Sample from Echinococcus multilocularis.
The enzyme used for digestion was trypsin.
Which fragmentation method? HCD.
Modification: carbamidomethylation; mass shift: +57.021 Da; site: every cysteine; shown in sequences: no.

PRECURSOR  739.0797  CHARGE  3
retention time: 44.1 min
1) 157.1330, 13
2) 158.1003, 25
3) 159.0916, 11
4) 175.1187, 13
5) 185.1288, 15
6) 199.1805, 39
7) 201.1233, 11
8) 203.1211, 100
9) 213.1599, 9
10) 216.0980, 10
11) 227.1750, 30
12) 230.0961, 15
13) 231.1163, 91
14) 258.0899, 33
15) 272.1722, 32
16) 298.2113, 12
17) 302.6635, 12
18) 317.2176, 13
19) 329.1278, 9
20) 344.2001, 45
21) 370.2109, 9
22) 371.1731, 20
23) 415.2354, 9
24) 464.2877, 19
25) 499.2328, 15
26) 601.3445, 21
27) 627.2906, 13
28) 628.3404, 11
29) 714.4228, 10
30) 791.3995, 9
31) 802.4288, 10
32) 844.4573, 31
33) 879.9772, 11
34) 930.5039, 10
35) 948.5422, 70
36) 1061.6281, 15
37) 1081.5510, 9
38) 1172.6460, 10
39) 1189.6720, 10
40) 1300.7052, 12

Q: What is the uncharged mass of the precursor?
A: The expression (m/z − 1.00728) × 3 evaluates to 2214.217 Da.

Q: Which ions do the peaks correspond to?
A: 157.1330 = int. LA-CO | 185.1288 = int. LA | 199.1805 = int. LL-CO | 203.1211 = a2 | 213.1599 = int. VL | 227.1750 = int. LL | 230.0961 = int. PC-CO | 231.1163 = b2 | 258.0899 = int. PC | 298.2113 = int. LLA | 317.2176 = y3 | 329.1278 = int. APC | 344.2001 = b3 | 370.2109 = int. LQQ | 371.1731 = int. PCL | 464.2877 = y4 | 499.2328 = int. PCLQ | 601.3445 = y5 | 627.2906 = int. PCLQQ | 714.4228 = y6 | 844.4573 = y14²⁺ | 879.9772 = y15²⁺ | 948.5422 = y8 | 1061.6281 = y9 | 1172.6460 = y10-NH3 | 1189.6720 = y10 | 1300.7052 = y11-NH3

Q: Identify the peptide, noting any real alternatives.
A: MVLLAPCLQQLPHLHFGLK
ID confidence: very high, 99%